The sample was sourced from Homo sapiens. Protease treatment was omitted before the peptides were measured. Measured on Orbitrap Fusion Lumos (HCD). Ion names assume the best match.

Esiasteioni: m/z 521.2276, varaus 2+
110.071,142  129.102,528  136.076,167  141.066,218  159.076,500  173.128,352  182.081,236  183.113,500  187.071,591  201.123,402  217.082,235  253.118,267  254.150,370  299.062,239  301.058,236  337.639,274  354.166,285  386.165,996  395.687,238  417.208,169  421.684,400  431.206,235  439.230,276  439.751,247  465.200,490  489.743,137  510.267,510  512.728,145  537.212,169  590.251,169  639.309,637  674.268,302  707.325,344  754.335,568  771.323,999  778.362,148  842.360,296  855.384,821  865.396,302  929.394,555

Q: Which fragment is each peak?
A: 136.076: imm. Y; 159.076: a2; 182.081: y1; 187.071: b2; 421.684: b8-18^2; 439.230: y3; 510.267: y4; 639.309: y5; 754.335: y6; 842.360: b8-18; 855.384: y7

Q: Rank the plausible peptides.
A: GETDEATRY (confidence 0.99)
Another precursor seems to contribute: ISAPHM(ox)HAY, 2+, precursor 521.74. Ions: 201.123: b2; 253.118: y2; 537.212: y4; 674.268: y5; 771.323: y6; 929.394: y8